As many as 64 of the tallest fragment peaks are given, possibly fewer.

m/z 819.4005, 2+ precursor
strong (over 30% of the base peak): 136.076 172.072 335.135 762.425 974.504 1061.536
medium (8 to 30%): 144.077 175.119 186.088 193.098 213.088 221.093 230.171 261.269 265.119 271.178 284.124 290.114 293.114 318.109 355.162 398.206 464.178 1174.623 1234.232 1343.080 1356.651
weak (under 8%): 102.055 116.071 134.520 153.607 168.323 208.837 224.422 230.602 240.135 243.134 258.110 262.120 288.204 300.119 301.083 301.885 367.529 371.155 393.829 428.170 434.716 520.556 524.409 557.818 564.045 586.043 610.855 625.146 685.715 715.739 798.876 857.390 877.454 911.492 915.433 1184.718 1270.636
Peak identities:
ion	m/z
y1	175.119
y2	288.204
y7	762.425
y8	877.454
y9	974.504
y10	1061.536
y11	1174.623
b2	172.072
b3	335.135
b4	464.178
y2-NH3	271.178
b3-NH3	318.109
a2	144.077
int. AN	186.088
int. GY-CO	193.098
int. PD	213.088
int. GY	221.093
int. EL	243.134
int. DAA	258.110
int. NF	262.120
int. YE-CO	265.119
int. PDA	284.124
int. YE	293.114
int. SPD	300.119
int. PDAA	355.162
int. SPDA	371.155
Imm-E	102.055
Imm-Y	136.076
Top candidate: NGYELSPDAAANFIR (confidence 99%)
Modified residues: none | Chemical formula: C72H108N20O24 | Monoisotopic mass: 1636.7845 Da | Precursor error: +1.2 ppm | Backbone bonds with an ion: 9 of 14 | Stretches of unproven order: N1-G2, A9-F13

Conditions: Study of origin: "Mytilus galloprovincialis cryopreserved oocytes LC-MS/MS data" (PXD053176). Taxon: Mytilus galloprovincialis. Recorded for this sample: material: oocytes; multiplexed conditions: seawater control, DMSO 1.5 M, ethylene glycol 1.5 M, each cryoprotectant with flash freezing or monitored slow freezing; fraction: 2. The sample was digested using trypsin. Which instrument? LTQ Orbitrap Elite.